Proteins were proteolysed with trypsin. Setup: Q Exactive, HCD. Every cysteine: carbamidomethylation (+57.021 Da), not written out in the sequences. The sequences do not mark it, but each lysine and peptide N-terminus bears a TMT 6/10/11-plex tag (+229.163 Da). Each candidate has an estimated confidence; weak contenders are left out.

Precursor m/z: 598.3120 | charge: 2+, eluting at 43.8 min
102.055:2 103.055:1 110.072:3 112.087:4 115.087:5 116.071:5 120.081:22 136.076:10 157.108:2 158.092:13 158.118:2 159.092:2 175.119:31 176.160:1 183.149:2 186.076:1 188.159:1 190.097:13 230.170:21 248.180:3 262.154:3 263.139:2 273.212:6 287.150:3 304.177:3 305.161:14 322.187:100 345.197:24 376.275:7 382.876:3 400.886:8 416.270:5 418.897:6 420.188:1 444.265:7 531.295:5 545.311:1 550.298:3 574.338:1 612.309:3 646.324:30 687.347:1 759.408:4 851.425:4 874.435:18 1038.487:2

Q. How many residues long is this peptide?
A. Length: 8 residues.

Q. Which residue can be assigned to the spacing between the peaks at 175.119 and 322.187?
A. The observed gap, 147.068, agrees with the residue mass of phenylalanine (F), 147.068.

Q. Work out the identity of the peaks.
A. imm(R-NH3) at 112.087, imm(F) at 120.081, y1-H2O at 157.108, y1-NH3 at 158.092, y1 at 175.119, whole tag at 230.170, y2-H2O at 304.177, y2-NH3 at 305.161, y2 at 322.187, b1 at 345.197, a2 at 416.270, y3-NH3 at 420.188, b2 at 444.265, b3 at 531.295, y4 at 550.298, b4 at 646.324, b5 at 759.408, y7 at 851.425, b6 at 874.435

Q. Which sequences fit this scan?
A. DVSDLDFR
Certainty: 99%
Other possibilities: none in contention